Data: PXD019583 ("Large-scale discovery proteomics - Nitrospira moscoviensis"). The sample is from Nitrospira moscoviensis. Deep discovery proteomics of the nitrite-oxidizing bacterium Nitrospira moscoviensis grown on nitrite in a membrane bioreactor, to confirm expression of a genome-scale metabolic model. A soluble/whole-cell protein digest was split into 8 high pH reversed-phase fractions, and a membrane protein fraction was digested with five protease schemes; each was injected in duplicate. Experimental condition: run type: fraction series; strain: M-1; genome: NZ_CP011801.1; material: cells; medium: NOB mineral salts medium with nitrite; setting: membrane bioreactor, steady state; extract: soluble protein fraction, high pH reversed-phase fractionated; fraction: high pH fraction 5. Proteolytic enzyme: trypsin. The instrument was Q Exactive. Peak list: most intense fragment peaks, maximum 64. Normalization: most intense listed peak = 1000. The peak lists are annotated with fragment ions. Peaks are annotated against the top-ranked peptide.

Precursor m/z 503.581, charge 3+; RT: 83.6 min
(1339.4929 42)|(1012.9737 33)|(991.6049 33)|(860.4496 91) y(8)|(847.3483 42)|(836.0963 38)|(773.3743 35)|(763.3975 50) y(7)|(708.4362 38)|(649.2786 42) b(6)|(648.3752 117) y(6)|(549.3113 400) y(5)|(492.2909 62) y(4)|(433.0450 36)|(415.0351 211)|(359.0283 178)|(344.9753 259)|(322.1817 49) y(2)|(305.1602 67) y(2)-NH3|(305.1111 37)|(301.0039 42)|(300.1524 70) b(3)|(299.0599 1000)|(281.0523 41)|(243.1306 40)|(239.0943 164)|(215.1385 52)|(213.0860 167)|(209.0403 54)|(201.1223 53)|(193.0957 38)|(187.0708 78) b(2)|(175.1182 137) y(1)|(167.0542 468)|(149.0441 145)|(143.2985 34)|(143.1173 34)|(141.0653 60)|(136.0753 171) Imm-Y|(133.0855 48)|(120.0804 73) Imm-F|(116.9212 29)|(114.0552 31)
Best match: ADIEGYPDVGGLFR
Posterior probability: 0.99
Other possibilities: none close
Modifications: none | Formula: C68H101N17O22 | Share of listed intensity explained: 29% | Bond coverage: 9 of 13 | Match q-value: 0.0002 | Observed mass: 1507.721 Da